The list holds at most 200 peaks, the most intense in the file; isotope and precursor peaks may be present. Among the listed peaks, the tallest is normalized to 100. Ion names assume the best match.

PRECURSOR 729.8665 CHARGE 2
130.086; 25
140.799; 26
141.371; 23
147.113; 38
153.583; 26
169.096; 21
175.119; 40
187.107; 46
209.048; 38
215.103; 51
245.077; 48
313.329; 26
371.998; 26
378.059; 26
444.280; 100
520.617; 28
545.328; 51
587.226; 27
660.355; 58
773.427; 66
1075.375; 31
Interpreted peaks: y1 = 147.113, y4 = 444.280, y5 = 545.328, y6 = 660.355, y7 = 773.427, b2 = 215.103, b5 = 587.226, y1-NH3 = 130.086, a2 = 187.107, internal-DE = 245.077
Candidate: VDEQDVIDTPSLK
Confidence: almost certain
Modifications: none
Calculated mass: 1457.7250 Da
Error: -4.5 ppm
Cleavages seen: 7 of 12
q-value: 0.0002
Measured neutral mass: 1457.718 Da
Stretches of unproven order: V1-D2, E3-D5, P10-L12

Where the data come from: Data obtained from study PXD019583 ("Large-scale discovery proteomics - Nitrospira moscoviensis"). Sample origin: Nitrospira moscoviensis. Digestion: trypsin. Acquired on Q Exactive.